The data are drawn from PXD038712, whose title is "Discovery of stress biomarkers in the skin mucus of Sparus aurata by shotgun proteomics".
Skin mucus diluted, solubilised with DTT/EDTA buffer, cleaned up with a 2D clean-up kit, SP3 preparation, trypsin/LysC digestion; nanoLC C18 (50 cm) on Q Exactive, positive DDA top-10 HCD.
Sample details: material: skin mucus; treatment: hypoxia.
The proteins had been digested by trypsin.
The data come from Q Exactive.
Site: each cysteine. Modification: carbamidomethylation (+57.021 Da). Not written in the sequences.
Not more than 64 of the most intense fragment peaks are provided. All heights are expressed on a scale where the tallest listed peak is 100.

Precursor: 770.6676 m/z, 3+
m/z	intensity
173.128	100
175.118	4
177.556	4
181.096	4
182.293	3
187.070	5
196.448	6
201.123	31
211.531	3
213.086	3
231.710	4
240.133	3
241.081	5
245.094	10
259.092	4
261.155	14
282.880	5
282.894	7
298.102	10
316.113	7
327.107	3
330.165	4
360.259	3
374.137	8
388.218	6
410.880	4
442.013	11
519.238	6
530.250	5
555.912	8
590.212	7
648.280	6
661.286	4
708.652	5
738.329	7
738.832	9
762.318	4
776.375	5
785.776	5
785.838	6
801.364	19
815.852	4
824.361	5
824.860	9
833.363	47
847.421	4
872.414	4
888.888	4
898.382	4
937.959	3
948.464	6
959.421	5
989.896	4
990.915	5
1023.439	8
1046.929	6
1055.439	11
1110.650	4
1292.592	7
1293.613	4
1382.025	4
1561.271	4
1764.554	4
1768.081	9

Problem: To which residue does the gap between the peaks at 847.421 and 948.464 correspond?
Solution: Observed difference: 101.043. Matching residue: threonine (T). Residue mass: 101.048.

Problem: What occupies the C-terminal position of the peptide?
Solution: K = lysine.

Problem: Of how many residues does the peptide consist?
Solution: The peptide has 20 residues.

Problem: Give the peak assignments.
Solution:
y2: 261.155
y4: 519.238
y5: 648.280
y6: 776.375
y7: 847.421
y8: 948.464
y11: 1292.592
y14++: 833.363
y17++: 990.915
y18++: 1055.439
b2: 201.123
b3: 330.165
y9-NH3++: 530.250
y14-CH4SO++: 801.364
y14-H2O++: 824.361
y15-H2O++: 888.888
y18-CH4SO++: 1023.439
y18-NH3++: 1046.929
a2: 173.128
EG internal: 187.070
EE-H2O internal: 241.081
PM(+15.99) internal: 245.094
EE internal: 259.092
EGE-H2O internal: 298.102
EGE internal: 316.113
EPM(+15.99) internal: 374.137
PM(+15.99)ETD internal: 590.212
y14-H2O++ isotope: 824.860

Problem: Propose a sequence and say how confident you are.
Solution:
1) TVEGEEPM(+15.99)ETDQTAKEEENK 0.99

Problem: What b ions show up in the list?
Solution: b2 and b3.

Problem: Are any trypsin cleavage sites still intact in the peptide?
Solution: 1: after K15.

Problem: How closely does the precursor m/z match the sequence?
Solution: The calculated m/z equals 770.6690; accordingly, the error equals -1.9 ppm.